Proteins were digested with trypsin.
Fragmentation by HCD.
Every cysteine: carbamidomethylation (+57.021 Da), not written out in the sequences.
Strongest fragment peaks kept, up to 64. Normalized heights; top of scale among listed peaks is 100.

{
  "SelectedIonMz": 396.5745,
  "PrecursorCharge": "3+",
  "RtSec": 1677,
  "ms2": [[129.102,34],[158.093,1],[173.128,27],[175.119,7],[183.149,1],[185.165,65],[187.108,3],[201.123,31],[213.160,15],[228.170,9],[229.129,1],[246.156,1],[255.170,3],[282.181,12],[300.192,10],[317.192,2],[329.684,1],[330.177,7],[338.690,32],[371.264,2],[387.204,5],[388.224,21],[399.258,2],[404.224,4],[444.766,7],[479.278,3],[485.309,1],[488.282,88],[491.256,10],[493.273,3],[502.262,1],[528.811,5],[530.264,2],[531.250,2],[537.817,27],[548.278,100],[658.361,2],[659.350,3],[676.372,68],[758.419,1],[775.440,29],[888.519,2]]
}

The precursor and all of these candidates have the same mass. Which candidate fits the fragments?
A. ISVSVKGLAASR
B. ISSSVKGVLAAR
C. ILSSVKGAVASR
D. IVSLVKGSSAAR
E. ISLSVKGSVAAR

(D)
Matched b and y fragment ions: 7 for A, 5 for B, 2 for C, 16 for D and 5 for E.

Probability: 99%
Assignments: y(1)-NH3 (158.093), internal SL-CO (173.128), y(1) (175.119), a(2) (185.165), internal VS (187.108), internal SL (201.123), b(2) (213.160), internal VK (228.170), y(2)-NH3 (229.129), y(2) (246.156), b(3)-H2O (282.181), b(3) (300.192), y(3) (317.192), y(7)-H2O++ (329.684), y(7)-NH3++ (330.177), y(7)++ (338.690), y(8)++ (388.224), internal VSLV (399.258), y(4) (404.224), y(9)++ (444.766), y(10)-H2O++ (479.278), y(10)++ (488.282), y(5) (491.256), y(11)-H2O++ (528.811), y(6)-H2O (530.264), y(6)-NH3 (531.250), y(11)++ (537.817), y(6) (548.278), y(7)-H2O (658.361), y(7)-NH3 (659.350), y(7) (676.372), y(8)-NH3 (758.419), y(8) (775.440), y(9) (888.519)